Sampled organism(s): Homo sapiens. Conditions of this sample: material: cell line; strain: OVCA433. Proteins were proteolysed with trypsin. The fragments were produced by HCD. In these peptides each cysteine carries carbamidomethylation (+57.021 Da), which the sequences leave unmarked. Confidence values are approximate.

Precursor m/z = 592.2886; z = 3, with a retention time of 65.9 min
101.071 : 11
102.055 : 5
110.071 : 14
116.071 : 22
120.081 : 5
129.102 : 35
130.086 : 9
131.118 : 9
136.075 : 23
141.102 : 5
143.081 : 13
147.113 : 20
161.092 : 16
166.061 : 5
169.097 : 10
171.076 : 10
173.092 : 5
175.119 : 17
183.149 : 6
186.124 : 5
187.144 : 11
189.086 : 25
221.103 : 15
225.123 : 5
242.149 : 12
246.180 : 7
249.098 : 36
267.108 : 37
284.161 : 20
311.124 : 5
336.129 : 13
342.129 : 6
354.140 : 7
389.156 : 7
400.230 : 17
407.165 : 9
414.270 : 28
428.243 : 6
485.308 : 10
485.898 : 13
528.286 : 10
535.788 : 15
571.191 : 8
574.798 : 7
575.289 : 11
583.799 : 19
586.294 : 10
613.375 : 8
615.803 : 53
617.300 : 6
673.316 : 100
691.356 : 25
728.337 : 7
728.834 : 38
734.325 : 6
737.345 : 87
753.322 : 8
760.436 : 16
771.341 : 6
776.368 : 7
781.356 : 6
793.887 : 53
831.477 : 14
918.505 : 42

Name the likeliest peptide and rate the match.
STLQDCSQLRGEGPAR
How sure: 99%

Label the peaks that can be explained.
175.119: y1+
400.230: y4+
586.294: y6+
428.243: y8++
535.788: y10++
615.803: y11++
673.316: y12++
737.345: y13++
793.887: y14++
189.086: b2+
728.337: y13-H2O++
728.834: y13-NH3++
171.076: b2-H2O+
284.161: b3-H2O+
161.092: a2+
141.102: internal-PA-CO
169.097: internal-PA
242.149: internal-LQ
101.071: Imm-Q
102.055: Imm-E